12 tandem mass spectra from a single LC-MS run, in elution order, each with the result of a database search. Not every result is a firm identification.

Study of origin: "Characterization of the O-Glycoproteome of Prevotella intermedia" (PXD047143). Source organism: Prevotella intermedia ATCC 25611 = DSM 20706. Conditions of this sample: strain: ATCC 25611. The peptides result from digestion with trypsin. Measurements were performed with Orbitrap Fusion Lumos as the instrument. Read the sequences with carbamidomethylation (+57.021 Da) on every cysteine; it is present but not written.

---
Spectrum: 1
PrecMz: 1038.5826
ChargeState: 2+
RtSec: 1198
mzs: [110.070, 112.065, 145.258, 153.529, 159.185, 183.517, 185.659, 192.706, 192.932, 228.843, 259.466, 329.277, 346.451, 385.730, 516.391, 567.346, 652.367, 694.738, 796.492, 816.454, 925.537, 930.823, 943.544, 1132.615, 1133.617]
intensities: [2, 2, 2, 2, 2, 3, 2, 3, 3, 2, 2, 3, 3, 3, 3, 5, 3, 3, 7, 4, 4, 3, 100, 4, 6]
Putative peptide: NVSILM(+15.99)RLVNEILDFRK 0.40
Assigned peaks: 925.537 (b8-H2O); 943.544 (b8); 1133.617 (y9)

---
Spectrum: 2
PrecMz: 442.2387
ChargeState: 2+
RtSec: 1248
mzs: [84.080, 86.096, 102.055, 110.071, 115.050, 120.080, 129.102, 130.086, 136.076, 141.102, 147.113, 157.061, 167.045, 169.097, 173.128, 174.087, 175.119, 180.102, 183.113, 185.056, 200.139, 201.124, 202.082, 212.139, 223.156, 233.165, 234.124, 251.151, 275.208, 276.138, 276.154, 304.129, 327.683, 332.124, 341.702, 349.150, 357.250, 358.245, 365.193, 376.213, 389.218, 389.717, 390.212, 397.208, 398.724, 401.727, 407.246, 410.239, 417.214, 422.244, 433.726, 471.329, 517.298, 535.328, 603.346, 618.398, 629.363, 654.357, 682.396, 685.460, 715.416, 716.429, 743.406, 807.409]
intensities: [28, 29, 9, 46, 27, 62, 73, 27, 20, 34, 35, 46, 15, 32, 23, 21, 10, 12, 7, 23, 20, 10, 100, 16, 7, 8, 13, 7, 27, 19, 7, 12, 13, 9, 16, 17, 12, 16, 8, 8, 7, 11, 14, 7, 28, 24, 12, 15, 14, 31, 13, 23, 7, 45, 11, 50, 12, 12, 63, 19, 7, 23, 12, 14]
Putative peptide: SNFLM(+15.99)KK 0.99
Assigned peaks: 84.080 (imm(K-NH3)); 86.096 (imm(L/I)); 120.080 (imm(F)); 129.102 (y1-H2O); 130.086 (y1-NH3); 147.113 (y1); 174.087 (a2); 185.056 (b2-NH3); 202.082 (b2); 275.208 (y2); 276.138 (int(M(+15.99)K)); 332.124 (b3-NH3); 341.702 (y5^2); 349.150 (b3); 358.245 (y3-CH4SO); 390.212 (y6-NH3^2); 398.724 (y6^2); 410.239 (precursor-CH4SO^2); 422.244 (y3); 433.726 (precursor-NH3^2); 471.329 (y4-CH4SO); 535.328 (y4); 618.398 (y5-CH4SO); 682.396 (y5)

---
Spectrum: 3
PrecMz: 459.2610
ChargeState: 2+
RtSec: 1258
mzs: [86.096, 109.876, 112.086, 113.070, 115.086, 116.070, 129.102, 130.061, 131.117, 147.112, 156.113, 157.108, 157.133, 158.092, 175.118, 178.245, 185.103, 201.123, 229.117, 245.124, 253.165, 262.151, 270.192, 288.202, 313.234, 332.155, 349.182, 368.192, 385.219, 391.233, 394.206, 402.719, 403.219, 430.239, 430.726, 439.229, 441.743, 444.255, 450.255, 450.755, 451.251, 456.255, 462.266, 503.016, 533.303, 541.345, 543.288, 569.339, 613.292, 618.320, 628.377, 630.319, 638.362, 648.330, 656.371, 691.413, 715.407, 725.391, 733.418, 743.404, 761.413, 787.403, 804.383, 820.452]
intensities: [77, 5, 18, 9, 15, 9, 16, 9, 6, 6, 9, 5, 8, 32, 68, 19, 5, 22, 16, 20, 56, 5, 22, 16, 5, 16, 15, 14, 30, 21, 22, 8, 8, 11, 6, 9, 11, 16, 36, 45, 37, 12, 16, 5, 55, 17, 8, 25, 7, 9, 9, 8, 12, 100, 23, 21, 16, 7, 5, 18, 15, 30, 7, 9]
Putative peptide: LRDALSSR 0.99
Assigned peaks: 86.096 (imm(L/I)); 112.086 (imm(R-NH3)); 157.108 (y1-H2O); 158.092 (y1-NH3); 175.118 (y1); 201.123 (int(LS)); 245.124 (y2-NH3); 253.165 (b2-NH3); 262.151 (y2); 270.192 (b2); 332.155 (y3-NH3); 349.182 (y3); 368.192 (b3-NH3); 385.219 (b3); 394.206 (y7-NH3^2); 402.719 (y7^2); 439.229 (b4-NH3); 444.255 (y4-H2O); 450.255 (precursor-H2O^2); 456.255 (b4); 462.266 (y4); 533.303 (y5); 541.345 (a5); 569.339 (b5); 628.377 (a6); 630.319 (y6-H2O); 638.362 (b6-H2O); 648.330 (y6); 656.371 (b6); 715.407 (a7); 725.391 (b7-H2O); 743.404 (b7); 787.403 (y7-NH3)

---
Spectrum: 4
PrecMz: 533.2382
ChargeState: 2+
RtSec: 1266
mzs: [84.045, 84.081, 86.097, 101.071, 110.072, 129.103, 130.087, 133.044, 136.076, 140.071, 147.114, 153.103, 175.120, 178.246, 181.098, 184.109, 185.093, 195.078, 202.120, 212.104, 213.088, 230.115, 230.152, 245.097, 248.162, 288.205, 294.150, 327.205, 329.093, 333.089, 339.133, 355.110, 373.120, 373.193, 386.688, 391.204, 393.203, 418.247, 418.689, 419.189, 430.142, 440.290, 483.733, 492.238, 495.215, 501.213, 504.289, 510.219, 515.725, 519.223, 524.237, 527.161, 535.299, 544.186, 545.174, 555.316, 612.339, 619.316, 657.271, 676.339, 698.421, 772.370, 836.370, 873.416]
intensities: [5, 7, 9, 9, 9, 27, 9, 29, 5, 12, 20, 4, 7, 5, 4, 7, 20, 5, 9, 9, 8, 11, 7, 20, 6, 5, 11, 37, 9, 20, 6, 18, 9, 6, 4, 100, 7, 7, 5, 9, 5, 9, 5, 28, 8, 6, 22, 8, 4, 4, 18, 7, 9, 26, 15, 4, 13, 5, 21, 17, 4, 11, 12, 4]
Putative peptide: QTCGDIPM(+15.99)K 0.99
Assigned peaks: 84.045 (imm(Q-NH3)); 84.081 (imm(K-NH3)); 86.097 (imm(L/I)); 101.071 (a1); 129.103 (y1-H2O); 130.087 (y1-NH3); 133.044 (imm(C(cam))); 147.114 (y1); 202.120 (a2); 212.104 (b2-H2O); 213.088 (b2-NH3); 230.115 (b2); 230.152 (y2-CH4SO); 245.097 (int(PM(+15.99))); 294.150 (y2); 327.205 (y3-CH4SO); 333.089 (int(CGD)); 373.120 (b3-NH3); 373.193 (y3-H2O); 386.688 (y7-CH4SO^2); 391.204 (y3); 418.689 (y7^2); 430.142 (b4-NH3); 440.290 (y4-CH4SO); 504.289 (y4); 524.237 (precursor-H2O^2); 544.186 (b5-H2O); 545.174 (b5-NH3); 555.316 (y5-CH4SO); 612.339 (y6-CH4SO); 619.316 (y5); 657.271 (b6-H2O); 676.339 (y6); 772.370 (y7-CH4SO); 836.370 (y7); 873.416 (y8-CH4SO)

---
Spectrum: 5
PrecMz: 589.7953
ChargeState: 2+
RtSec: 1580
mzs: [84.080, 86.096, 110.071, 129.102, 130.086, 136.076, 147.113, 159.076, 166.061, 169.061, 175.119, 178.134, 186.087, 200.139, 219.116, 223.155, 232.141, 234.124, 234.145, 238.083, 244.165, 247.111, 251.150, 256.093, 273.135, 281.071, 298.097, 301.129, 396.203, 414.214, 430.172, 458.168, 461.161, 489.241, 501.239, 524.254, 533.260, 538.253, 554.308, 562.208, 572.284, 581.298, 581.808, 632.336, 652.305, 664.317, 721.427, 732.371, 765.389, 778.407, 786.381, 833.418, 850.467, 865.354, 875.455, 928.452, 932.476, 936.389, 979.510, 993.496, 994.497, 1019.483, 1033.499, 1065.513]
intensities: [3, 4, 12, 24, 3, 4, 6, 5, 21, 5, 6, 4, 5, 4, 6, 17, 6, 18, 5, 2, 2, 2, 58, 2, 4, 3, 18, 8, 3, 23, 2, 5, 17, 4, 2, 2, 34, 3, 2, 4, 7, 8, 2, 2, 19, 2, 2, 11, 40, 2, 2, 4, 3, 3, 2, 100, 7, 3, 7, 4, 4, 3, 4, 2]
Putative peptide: LHYLYQEGR 0.90
Assigned peaks: 86.096 (imm(L/I)); 110.071 (imm(H)); 136.076 (imm(Y)); 175.119 (y1); 223.155 (a2); 232.141 (y2); 251.150 (b2); 273.135 (int(HY-CO)); 301.129 (int(HY)); 396.203 (b3-H2O); 414.214 (b3); 489.241 (y4); 524.254 (y8-H2O^2); 533.260 (y8^2); 652.305 (y5); 765.389 (y6); 928.452 (y7); 1065.513 (y8)

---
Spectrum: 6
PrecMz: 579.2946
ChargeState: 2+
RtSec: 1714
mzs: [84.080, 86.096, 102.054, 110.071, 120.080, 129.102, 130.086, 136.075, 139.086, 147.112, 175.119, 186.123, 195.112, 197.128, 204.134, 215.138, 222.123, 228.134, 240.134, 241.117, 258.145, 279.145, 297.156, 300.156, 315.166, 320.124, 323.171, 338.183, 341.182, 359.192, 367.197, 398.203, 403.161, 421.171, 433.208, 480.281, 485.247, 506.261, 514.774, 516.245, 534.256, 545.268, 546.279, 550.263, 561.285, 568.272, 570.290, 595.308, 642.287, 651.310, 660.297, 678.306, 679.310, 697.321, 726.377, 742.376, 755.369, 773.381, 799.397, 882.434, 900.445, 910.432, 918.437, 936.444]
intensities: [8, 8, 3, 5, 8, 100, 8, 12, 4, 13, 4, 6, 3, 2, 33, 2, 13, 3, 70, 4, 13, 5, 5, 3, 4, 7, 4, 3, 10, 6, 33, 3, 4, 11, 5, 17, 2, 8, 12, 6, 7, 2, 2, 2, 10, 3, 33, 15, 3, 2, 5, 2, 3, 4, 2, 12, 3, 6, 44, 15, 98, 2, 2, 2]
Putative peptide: EKTGFDLYGK 0.99
Assigned peaks: 84.080 (imm(K-NH3)); 86.096 (imm(L/I)); 102.054 (a1); 120.080 (imm(F)); 129.102 (y1-H2O); 130.086 (y1-NH3); 136.075 (imm(Y)); 147.112 (y1); 186.123 (y2-H2O); 204.134 (y2); 240.134 (b2-H2O); 241.117 (b2-NH3); 258.145 (b2); 320.124 (int(GFD)); 341.182 (b3-H2O); 359.192 (b3); 367.197 (y3); 398.203 (b4-H2O); 421.171 (int(TGFD)); 433.208 (int(GFDL)); 480.281 (y4); 506.261 (y9-NH3^2); 514.774 (y9^2); 545.268 (b5-H2O); 570.290 (precursor-H2O^2); 595.308 (y5); 660.297 (b6-H2O); 678.306 (b6); 742.376 (y6); 773.381 (b7-H2O); 799.397 (y7); 882.434 (y8-H2O); 900.445 (y8); 936.444 (b8-H2O)

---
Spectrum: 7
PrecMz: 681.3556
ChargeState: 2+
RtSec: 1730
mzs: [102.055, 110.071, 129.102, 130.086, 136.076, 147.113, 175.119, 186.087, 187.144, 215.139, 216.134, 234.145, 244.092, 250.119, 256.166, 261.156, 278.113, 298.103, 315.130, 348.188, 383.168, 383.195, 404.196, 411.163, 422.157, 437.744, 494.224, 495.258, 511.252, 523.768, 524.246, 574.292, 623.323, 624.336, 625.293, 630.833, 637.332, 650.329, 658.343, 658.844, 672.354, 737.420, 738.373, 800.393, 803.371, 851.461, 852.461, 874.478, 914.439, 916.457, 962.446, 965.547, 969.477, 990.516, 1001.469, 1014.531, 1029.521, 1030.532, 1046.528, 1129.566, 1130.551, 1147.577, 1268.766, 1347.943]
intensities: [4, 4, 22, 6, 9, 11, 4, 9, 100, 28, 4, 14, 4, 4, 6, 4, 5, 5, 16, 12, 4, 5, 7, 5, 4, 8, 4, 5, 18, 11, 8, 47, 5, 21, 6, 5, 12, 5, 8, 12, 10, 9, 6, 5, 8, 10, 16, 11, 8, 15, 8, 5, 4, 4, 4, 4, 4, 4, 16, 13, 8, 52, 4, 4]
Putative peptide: TITGDHLLYNSK 0.99
Assigned peaks: 110.071 (imm(H)); 129.102 (y1-H2O); 130.086 (y1-NH3); 136.076 (imm(Y)); 147.113 (y1); 187.144 (a2); 215.139 (b2); 216.134 (y2-H2O); 234.145 (y2); 250.119 (int(YN-CO)); 278.113 (int(YN)); 348.188 (y3); 411.163 (int(TGDH)); 437.744 (y7^2); 494.224 (y4-NH3); 495.258 (y8^2); 511.252 (y4); 523.768 (y9^2); 574.292 (y10^2); 624.336 (y5); 625.293 (b6); 630.833 (y11^2); 672.354 (precursor-H2O^2); 737.420 (y6); 738.373 (b7); 851.461 (b8); 874.478 (y7); 1014.531 (b9); 1046.528 (y9); 1129.566 (y10-H2O); 1130.551 (y10-NH3); 1147.577 (y10)

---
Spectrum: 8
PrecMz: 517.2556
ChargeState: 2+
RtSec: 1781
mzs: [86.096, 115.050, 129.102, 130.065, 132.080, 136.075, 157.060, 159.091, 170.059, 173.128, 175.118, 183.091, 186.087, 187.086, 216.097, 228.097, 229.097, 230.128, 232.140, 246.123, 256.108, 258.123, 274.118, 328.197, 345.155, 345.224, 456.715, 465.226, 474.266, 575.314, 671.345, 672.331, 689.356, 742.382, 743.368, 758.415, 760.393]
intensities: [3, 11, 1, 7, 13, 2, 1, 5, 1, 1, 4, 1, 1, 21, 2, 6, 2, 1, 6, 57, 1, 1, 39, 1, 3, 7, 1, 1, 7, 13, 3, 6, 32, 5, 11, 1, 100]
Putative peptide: SWANTEIGR 0.99
Assigned peaks: 86.096 (imm(L/I)); 159.091 (imm(W)); 175.118 (y1); 186.087 (int(AN)); 216.097 (int(NT)); 230.128 (int(WA-CO)); 232.140 (y2); 246.123 (a2); 256.108 (b2-H2O); 258.123 (int(WA)); 274.118 (b2); 328.197 (y3-NH3); 345.155 (b3); 345.224 (y3); 465.226 (y8-NH3^2); 474.266 (y4); 575.314 (y5); 671.345 (y6-H2O); 672.331 (y6-NH3); 689.356 (y6); 742.382 (y7-H2O); 743.368 (y7-NH3); 760.393 (y7)

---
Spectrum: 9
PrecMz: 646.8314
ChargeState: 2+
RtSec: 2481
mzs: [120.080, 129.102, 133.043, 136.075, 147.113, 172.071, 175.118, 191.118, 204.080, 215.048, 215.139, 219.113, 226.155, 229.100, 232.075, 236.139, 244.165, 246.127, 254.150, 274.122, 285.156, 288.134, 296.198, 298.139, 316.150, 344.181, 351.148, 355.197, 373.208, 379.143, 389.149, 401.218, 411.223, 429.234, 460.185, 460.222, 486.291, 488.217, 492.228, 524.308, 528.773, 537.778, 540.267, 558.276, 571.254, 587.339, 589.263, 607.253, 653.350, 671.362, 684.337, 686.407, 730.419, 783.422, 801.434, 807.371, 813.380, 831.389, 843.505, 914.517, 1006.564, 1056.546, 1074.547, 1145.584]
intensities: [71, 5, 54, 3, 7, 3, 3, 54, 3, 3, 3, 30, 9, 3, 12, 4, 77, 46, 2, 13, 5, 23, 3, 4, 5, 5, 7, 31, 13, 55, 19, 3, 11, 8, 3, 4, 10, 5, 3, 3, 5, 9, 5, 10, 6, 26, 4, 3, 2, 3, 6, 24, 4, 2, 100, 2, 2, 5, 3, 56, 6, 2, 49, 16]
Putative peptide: FACIDVTIEPK 0.99
Assigned peaks: 120.080 (imm(F)); 129.102 (y1-H2O); 133.043 (imm(C(cam))); 147.113 (y1); 191.118 (a2); 204.080 (int(AC-CO)); 215.139 (int(TI)); 219.113 (b2); 226.155 (y2-H2O); 232.075 (int(AC)); 244.165 (y2); 246.127 (int(CI-CO)); 274.122 (int(CI)); 298.139 (int(DVT-H2O)); 316.150 (int(DVT)); 344.181 (int(TIE)); 351.148 (a3); 355.197 (y3-H2O); 373.208 (y3); 379.143 (b3); 389.149 (int(CID)); 401.218 (y7^2); 429.234 (int(IDVT)); 460.185 (int(ACID)); 486.291 (y4); 488.217 (int(CIDV)); 492.228 (b4); 528.773 (y9-H2O^2); 537.778 (y9^2); 587.339 (y5); 607.253 (b5); 686.407 (y6); 783.422 (y7-H2O); 801.434 (y7); 807.371 (b7); 914.517 (y8); 1056.546 (y9-H2O); 1074.547 (y9); 1145.584 (y10)
Likely interfering peptide: NGIYLSGGGALLR, 2+, precursor 645.86. Ions: 172.071 (b2); 175.118 (y1); 285.156 (b3); 730.419 (y8); 843.505 (y9); 1006.564 (y10)

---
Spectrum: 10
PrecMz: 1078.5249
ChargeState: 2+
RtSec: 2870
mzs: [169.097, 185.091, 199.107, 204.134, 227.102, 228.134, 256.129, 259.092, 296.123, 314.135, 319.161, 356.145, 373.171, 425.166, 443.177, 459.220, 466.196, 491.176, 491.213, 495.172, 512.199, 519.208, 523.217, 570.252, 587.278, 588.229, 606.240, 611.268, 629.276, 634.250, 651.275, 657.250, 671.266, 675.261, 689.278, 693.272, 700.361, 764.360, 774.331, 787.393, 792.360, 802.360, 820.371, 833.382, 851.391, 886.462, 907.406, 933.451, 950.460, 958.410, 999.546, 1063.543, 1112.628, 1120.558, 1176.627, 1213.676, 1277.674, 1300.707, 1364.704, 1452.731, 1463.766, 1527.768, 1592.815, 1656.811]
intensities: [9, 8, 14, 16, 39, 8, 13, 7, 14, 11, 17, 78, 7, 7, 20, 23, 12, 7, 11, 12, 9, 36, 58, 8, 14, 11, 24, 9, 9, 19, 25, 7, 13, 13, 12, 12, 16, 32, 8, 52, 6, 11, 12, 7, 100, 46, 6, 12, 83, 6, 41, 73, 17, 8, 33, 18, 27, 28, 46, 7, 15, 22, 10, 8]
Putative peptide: VSSPEEYSTLIVSLQGM(+15.99)DGK 0.99
Assigned peaks: 169.097 (b2-H2O); 185.091 (int(SP)); 199.107 (int(PE-CO)); 204.134 (y2); 227.102 (int(PE)); 256.129 (b3-H2O); 259.092 (int(EE)); 296.123 (int(SPE-H2O)); 314.135 (int(SPE)); 319.161 (y3); 356.145 (int(PEE)); 443.177 (int(SPEE)); 459.220 (y5-CH4SO); 466.196 (y4); 519.208 (int(PEEY)); 523.217 (y5); 587.278 (y6-CH4SO); 606.240 (int(PEEYS)); 611.268 (b6-H2O); 629.276 (b6); 634.250 (y6-NH3); 651.275 (y6); 700.361 (y7-CH4SO); 764.360 (y7); 774.331 (b7-H2O); 787.393 (y8-CH4SO); 833.382 (y8-H2O); 851.391 (y8); 886.462 (y9-CH4SO); 950.460 (y9); 999.546 (y10-CH4SO); 1063.543 (y10); 1112.628 (y11-CH4SO); 1176.627 (y11); 1213.676 (y12-CH4SO); 1277.674 (y12); 1300.707 (y13-CH4SO); 1364.704 (y13); 1463.766 (y14-CH4SO); 1527.768 (y14); 1592.815 (y15-CH4SO); 1656.811 (y15)

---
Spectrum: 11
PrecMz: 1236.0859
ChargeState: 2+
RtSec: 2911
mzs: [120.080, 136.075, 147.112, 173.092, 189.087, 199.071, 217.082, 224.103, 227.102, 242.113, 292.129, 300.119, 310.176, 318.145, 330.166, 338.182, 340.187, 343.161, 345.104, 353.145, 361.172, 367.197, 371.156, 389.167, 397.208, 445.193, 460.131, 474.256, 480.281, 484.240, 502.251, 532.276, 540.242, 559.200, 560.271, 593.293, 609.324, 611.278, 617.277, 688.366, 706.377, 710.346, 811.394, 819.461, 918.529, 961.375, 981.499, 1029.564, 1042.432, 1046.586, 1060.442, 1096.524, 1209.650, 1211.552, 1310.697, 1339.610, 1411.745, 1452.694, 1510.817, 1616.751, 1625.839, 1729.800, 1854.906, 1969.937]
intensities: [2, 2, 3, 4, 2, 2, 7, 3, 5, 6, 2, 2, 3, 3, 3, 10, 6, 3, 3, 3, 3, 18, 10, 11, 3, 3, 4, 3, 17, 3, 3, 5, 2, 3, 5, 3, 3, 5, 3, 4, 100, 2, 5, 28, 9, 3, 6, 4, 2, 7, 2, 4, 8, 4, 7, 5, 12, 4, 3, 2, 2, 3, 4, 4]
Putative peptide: STFYGSVNYLKDDGITVASDYR 0.90
Assigned peaks: 120.080 (imm(F)); 136.075 (imm(Y)); 189.087 (b2); 318.145 (b3-H2O); 338.182 (y2); 540.242 (y4); 611.278 (y5); 710.346 (y6); 811.394 (y7); 981.499 (y9); 1096.524 (y10); 1211.552 (y11)

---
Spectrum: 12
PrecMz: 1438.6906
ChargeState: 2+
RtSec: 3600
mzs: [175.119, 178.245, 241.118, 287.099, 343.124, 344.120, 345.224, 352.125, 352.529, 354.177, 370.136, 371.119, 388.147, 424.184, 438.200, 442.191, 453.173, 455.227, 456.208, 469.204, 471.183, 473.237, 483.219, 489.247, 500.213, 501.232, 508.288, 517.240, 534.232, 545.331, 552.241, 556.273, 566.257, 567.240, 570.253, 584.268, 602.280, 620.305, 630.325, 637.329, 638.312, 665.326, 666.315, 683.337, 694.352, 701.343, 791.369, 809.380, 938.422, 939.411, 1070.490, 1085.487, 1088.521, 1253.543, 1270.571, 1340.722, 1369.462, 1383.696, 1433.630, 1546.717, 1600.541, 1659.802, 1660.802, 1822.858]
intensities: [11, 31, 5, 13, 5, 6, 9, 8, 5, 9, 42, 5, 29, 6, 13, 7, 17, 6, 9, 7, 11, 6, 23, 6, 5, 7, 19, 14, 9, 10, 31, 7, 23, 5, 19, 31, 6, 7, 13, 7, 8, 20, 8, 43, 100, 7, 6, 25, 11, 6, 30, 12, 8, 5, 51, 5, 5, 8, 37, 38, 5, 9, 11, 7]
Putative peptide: NGNTITVPAGQYILYGQFEDGEYGIR as its M+1 isotope 0.90
Assigned peaks: 175.119 (y1); 345.224 (y3); 354.177 (int(PAGQ)); 370.136 (b4-NH3); 483.219 (b5-NH3); 508.288 (y4); 517.240 (int(PAGQY)); 584.268 (b6-NH3); 620.305 (y5-NH3); 630.325 (int(PAGQYI)); 637.329 (y5); 683.337 (b7-NH3); 694.352 (y6); 791.369 (y7-H2O); 809.380 (y7); 938.422 (y8); 1085.487 (y9); 1088.521 (y19^2); 1253.543 (y11-NH3); 1270.571 (y11); 1433.630 (y12); 1546.717 (y13); 1659.802 (y14); 1660.802 (y14 isotope); 1822.858 (y15)